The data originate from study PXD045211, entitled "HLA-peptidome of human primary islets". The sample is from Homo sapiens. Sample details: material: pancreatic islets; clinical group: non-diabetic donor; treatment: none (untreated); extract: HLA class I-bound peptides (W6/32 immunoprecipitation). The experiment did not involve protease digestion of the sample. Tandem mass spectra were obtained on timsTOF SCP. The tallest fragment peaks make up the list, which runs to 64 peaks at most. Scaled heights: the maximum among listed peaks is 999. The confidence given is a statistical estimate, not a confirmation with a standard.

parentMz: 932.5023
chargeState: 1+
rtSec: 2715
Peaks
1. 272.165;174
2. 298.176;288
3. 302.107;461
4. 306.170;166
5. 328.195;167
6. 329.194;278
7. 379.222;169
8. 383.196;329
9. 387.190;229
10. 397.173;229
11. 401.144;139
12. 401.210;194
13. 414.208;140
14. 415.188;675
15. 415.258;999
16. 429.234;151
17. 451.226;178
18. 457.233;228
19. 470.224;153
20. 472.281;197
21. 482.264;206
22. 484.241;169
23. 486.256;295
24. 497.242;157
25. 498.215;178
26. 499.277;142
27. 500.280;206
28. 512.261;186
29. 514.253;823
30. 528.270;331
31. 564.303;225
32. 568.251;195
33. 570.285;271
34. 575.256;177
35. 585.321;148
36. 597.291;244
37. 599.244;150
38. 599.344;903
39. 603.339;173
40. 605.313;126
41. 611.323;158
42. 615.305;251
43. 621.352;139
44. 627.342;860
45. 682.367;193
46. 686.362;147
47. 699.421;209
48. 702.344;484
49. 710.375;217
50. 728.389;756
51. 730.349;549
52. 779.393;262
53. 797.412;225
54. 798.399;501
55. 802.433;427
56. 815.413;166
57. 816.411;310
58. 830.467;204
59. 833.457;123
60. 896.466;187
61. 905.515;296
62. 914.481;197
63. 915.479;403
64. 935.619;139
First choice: VLDEGLTSV (secure, 99%)
Modified residues: none
Formula: C40H69N9O16
Explained intensity: 40%
Species: Homo sapiens
Annotated peaks: {"272.165": "internal GLT", "306.170": "y3", "328.195": "b3", "401.210": "internal EGLT", "415.188": "internal LDEG", "429.234": "a4", "457.233": "b4", "486.256": "a5", "514.253": "b5", "599.344": "a6", "605.313": "y6", "627.342": "b6", "702.344": "y7-H2O", "710.375": "b7-H2O", "728.389": "b7", "797.412": "b8-H2O", "815.413": "b8", "914.481": "precursor-H2O", "915.479": "precursor-NH3"}